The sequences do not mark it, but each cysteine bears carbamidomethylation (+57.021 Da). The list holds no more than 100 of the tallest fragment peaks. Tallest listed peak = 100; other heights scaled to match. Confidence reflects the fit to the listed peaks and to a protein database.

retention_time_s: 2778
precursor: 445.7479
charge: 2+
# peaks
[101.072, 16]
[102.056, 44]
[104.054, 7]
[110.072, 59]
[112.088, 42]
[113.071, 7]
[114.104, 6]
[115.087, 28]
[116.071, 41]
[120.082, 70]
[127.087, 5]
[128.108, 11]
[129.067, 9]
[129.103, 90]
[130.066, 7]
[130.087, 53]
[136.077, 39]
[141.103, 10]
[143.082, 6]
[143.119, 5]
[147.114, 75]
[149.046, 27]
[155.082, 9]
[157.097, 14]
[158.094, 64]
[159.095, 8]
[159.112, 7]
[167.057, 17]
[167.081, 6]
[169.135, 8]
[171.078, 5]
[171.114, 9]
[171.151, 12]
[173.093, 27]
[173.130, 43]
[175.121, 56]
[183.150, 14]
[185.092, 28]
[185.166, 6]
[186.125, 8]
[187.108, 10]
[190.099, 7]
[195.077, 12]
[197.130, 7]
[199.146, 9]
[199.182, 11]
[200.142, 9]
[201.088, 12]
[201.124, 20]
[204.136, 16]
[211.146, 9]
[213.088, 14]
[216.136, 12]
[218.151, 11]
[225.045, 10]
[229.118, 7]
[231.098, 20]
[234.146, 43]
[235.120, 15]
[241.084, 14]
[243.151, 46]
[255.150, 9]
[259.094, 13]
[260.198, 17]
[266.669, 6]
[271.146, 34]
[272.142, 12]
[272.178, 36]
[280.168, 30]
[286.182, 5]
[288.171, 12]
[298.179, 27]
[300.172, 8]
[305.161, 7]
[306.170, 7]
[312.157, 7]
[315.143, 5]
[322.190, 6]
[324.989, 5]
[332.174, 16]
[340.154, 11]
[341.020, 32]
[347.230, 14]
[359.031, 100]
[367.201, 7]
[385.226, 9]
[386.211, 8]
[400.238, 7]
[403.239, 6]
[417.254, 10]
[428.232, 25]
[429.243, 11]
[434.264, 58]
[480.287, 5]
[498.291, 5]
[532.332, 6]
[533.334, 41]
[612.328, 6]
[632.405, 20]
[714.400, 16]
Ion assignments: y1-H2O (129.103); y1 (147.114); y4 (434.264); y1-NH3 (130.087); a1 (102.056); y2 (234.146); y5 (533.334); y6 (632.405); a2 (231.098); b2-H2O (241.084); y3 (347.230); b2 (259.094); y2-H2O (216.136); b3-H2O (340.154)
Sequences that fit:
1. EEVVSLSK, 99%
Mass error: +6.3 ppm; Cleavages seen: 6 of 7; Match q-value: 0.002; From protein: Trifunctional enzyme subunit alpha, mitochondrial (692820, Q2F686); Residues whose order the peaks leave open: none

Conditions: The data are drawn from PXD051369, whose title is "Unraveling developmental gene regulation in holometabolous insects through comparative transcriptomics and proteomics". This one is from Bombyx mori. Sample details: material: whole animal; time: egg, freshly laid (white); stage: egg. Proteins were cut into peptides with trypsin. These are HCD spectra acquired on Orbitrap Exploris 480.